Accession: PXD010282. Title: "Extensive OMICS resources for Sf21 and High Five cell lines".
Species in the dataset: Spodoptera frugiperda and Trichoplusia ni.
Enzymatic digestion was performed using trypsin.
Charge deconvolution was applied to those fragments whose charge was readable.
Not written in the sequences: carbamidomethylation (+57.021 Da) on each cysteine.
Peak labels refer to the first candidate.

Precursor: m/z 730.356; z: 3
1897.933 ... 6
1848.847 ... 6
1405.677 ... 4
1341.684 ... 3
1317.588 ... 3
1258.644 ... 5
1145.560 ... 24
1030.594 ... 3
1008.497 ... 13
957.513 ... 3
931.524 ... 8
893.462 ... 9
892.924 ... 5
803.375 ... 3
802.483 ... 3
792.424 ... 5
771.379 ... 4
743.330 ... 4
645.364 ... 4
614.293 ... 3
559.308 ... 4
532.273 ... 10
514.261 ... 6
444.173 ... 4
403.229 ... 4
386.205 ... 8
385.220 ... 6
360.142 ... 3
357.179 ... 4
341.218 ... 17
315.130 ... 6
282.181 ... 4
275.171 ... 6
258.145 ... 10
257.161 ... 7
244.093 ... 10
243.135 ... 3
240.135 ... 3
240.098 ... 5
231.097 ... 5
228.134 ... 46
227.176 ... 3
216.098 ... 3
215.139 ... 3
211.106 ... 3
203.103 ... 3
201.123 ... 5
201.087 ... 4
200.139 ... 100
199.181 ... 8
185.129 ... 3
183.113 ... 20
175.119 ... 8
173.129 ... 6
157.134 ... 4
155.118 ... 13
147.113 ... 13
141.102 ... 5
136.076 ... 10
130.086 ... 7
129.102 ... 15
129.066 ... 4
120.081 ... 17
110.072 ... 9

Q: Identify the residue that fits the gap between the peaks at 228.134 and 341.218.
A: The difference is 113.084, which corresponds to leucine or isoleucine (L/I), residue mass 113.084.

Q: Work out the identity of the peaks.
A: 147.113 y1 | 275.171 y2 | 403.229 y3 | 532.273 y4 | 645.364 y5 | 792.424 y6 | 893.462 y7 | 1008.497 y8 | 1145.560 y9 | 1258.644 y10 | 1405.677 y11 | 803.375 y13++ | 1848.847 y15 | 228.134 b2 | 341.218 b3 | 129.102 y1-H2O | 130.086 y1-NH3 | 257.161 y2-H2O | 258.145 y2-NH3 | 385.220 y3-H2O | 386.205 y3-NH3 | 514.261 y4-H2O | 1341.684 y11-CH4SO | 771.379 y13-CH4SO++ | 1897.933 y16-CH4SO | 211.106 b2-NH3 | 200.139 a2 | 199.181 internal LI-CO | 201.087 internal EA | 215.139 internal IE-CO | 216.098 internal NE-CO | 227.176 internal LI | 243.135 internal IE | 244.093 internal NE | 315.130 internal NEA | 357.179 internal INE | 444.173 internal NEAE | 110.072 H immonium | 120.081 F immonium

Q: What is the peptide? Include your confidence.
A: NLINEAEM[Oxidation]IHDTFIEQQK - 0.99

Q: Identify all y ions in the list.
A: y1, y2, y3, y4, y5, y6, y7, y8, y9, y10, y11, y13 and y15.

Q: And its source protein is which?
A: Calcineurin-binding protein cabin-1-like (LOC118277844, A0A9R0DGQ6, Spodoptera frugiperda), residues 229 to 246 (not unique: other genes encoding it, 1).

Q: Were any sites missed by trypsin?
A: It has none.